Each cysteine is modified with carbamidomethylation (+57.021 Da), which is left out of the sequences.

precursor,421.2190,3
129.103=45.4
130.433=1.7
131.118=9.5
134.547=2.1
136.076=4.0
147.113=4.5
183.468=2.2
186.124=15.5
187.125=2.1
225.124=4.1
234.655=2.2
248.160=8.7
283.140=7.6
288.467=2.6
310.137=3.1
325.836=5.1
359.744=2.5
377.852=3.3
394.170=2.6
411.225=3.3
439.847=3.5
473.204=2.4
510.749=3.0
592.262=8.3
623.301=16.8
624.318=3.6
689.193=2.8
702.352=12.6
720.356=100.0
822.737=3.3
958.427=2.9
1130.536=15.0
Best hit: IQDGKPPDYTK
Certainty: 0.99
Calculated mass: 1260.6350 Da
Matched intensity: 79%
Bonds covered: 6 of 10
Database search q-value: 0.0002
Protein: tRNA dimethylallyltransferase (LOC113497756, A0A7E5VY96)
Residues: 309-319
Residues whose order the peaks leave open: I1-Q2, D3-K5, P7-D8
Marked peaks: 129.103 -> y1-H2O+, 136.076 -> Y immonium, 147.113 -> y1+, 186.124 -> internal GK, 187.125 -> internal GK iso1, 225.124 -> b2-NH3+, 248.160 -> y2+, 310.137 -> internal PPD, 411.225 -> y3+, 473.204 -> internal PPDY, 510.749 -> y9++, 623.301 -> y5+, 702.352 -> y6-H2O+, 720.356 -> y6+, 1130.536 -> y10-H2O+

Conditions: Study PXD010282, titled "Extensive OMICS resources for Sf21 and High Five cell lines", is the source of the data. The study's record names Spodoptera frugiperda and Trichoplusia ni. Sample details: strain: High Five; material: cells; extract: tryptic peptides, high pH reversed-phase prefractionated; method: MaxQuant Andromeda peak list, HCD FTMS. Proteins were proteolysed with trypsin. Multiply charged fragments may be listed at their singly charged m/z, since the data were charge-deconvoluted.